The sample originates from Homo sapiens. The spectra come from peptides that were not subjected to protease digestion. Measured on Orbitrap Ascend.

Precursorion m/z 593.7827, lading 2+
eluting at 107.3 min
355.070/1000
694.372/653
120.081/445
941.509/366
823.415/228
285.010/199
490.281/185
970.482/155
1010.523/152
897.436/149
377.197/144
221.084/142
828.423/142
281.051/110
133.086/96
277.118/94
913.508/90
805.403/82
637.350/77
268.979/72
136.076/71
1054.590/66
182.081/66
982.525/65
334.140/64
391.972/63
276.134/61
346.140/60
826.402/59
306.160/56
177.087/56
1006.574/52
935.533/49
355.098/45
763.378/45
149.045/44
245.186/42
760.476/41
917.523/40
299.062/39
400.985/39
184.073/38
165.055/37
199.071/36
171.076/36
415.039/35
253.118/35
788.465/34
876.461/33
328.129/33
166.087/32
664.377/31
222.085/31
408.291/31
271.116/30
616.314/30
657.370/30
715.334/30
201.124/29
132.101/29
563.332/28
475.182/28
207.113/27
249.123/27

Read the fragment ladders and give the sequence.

The precursor ion at m/z 593.7827 carries charge 2+, so its neutral mass is 1185.551 Da.

y ladder as read from the C-terminus, with water plus a proton (19.018) as the base:
y2 306.160: +287.142 = a gap (could be M + R, or T + W, in either order)
y3 377.197: +71.037 = A
y4 490.281: +113.084 = L/I
y5 637.350: +147.069 = F
y6 694.372: +57.022 = G
y7 823.415: +129.043 = E
y8 970.482: +147.067 = F
Step from the final y ion to the whole peptide (MH+): 216.08 = a gap (could be C + L/I, or D + T, or E + S, in either order)

These singly charged ions give only part of the sequence: [216.08]FEGFLA[287.142]. Mass does not tell L from I, so L stands for either.

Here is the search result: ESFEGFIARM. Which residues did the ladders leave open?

216.08 = ES (calculated 216.075)
287.142 = RM (calculated 287.142)
The whole peptide comes to 1185.549 Da, against 1185.551 measured.

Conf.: 99%
Ions assigned: {"694.372": "y6", "120.081": "F immonium", "823.415": "y7", "490.281": "y4", "970.482": "y8", "377.197": "y3", "805.403": "y7-H2O", "637.350": "y5", "334.140": "internal FEG", "346.140": "b3-H2O", "306.160": "y2", "199.071": "b2-H2O", "475.182": "b4-H2O"}